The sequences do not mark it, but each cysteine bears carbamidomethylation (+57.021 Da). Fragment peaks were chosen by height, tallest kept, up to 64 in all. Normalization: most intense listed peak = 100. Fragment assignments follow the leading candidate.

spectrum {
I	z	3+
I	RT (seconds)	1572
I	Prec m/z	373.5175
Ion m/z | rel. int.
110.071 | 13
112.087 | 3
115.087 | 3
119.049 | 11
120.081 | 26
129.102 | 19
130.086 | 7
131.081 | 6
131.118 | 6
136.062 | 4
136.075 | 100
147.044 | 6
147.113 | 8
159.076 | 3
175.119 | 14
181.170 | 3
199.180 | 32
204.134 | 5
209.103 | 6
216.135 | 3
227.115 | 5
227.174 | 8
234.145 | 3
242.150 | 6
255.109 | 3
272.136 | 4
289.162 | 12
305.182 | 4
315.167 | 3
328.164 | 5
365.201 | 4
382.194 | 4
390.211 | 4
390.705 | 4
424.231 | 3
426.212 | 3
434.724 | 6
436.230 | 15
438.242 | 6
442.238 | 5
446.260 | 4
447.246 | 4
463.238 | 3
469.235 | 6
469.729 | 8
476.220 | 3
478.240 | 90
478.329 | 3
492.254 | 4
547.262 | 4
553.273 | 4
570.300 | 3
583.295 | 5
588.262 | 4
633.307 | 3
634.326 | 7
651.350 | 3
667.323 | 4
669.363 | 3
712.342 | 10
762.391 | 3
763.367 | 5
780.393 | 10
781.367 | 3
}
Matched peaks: 175.12 (y1+ +R), 289.16 (y2+ +N), 436.23 (y3+ +F), 583.30 (y4+ +F), 712.34 (y5+ +E), 434.72 (y6++ +R), 478.24 (y7++ +S), 272.14 (y2-NH3+), 426.21 (y6-NH3++), 469.24 (y7-H2O++), 469.73 (y7-NH3++), 112.09 (imm. R-NH3), 120.08 (imm. F), 136.08 (imm. Y)
Peptide matches:
1. YSREFFNR (99%)
Modifications: none
Elemental formula: C51H71N15O14
Precursor mass error: +0.2 ppm
Intensity explained: 52%
Bonds covered: 7 of 7
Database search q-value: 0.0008

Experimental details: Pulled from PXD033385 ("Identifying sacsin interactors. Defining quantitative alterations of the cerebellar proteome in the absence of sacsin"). The study covers Homo sapiens and Mus musculus. The sample: strain: C57BL/6; material: cerebellum; genotype: wild type; extract: whole tissue lysate (8 M urea); method: Orbitrap Exploris 480. enzyme=trypsin. The experiment used HCD for fragmentation.